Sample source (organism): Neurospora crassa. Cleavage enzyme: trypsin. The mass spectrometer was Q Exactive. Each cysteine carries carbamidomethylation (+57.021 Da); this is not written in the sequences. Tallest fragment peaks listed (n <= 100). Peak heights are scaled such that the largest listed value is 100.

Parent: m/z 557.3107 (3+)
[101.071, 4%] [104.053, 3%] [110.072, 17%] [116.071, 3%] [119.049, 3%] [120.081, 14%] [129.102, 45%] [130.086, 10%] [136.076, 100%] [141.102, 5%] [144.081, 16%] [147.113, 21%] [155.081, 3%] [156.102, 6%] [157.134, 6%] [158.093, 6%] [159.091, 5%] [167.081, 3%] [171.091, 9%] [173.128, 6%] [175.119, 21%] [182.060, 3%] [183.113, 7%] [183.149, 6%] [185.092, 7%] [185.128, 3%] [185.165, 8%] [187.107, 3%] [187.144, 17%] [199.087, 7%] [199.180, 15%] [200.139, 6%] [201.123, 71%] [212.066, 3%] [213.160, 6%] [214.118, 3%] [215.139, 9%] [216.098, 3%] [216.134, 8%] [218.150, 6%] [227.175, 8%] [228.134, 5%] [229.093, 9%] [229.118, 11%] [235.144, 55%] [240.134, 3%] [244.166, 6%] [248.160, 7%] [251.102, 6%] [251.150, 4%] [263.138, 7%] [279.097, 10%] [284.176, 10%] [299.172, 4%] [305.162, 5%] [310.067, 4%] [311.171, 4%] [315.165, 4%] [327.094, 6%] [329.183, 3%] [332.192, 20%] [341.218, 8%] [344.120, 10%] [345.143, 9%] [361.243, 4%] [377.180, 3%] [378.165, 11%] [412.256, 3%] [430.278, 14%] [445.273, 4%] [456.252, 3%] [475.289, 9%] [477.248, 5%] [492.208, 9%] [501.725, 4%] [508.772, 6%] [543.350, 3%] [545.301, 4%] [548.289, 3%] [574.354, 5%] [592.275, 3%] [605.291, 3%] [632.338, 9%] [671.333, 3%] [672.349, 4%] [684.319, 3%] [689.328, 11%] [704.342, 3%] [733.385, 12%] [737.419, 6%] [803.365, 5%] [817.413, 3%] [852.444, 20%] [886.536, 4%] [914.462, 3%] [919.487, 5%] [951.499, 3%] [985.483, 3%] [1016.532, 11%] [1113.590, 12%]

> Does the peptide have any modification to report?
No, none to report.

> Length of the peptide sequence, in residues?
The peptide is 16 residues long.

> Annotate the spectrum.
- y1, 175.119
- y4, 430.278
- y5, 545.301
- y6, 632.338
- y7, 733.385
- y9, 919.487
- y10, 1016.532
- y10^2+, 508.772
- y11, 1113.590
- b2, 229.118
- y1-NH3, 158.093
- y11-H2O^2+, 548.289
- a2, 201.123

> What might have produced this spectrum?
{"DIISKPPSVTSDAAIR": "secure, 99%"}

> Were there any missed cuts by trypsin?
It has none.

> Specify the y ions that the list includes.
y1, y4, y5, y6, y7, y9, y10 and y11.

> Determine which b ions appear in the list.
b2.